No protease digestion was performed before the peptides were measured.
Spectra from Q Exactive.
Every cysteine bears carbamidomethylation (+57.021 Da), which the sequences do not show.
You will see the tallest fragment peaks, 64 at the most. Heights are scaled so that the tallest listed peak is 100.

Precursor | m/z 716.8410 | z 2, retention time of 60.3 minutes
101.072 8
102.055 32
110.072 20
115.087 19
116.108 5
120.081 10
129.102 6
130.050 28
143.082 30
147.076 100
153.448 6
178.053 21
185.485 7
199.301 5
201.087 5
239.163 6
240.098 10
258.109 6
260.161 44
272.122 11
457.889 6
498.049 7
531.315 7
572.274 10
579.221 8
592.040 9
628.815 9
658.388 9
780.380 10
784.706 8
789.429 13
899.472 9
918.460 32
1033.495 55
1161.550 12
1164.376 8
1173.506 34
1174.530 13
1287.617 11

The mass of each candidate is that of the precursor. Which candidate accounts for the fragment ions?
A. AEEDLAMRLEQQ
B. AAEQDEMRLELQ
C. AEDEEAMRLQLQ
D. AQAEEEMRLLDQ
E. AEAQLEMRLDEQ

B, peptide AAEQDEMRLELQ. Matched ions (b and y): 2 for A, 10 for B, 4 for C, 2 for D and 5 for E.

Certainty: confident
Fragment annotation: 147.076 (y_1+), 1033.495 (y_8+), 260.161 (y_2+), 1173.506 (b_10+), 918.460 (y_7+), 102.055 (imm E), 143.082 (b_2+), 130.050 (y_1-NH3+), 115.087 (a_2+), 789.429 (y_6+), 1161.550 (y_9+), 272.122 (b_3+), 572.274 (y_9-H2O++), 240.098 (internal EQ-H2O), 658.388 (y_5+), 101.072 (imm Q), 258.109 (internal EQ), 201.087 (internal AE)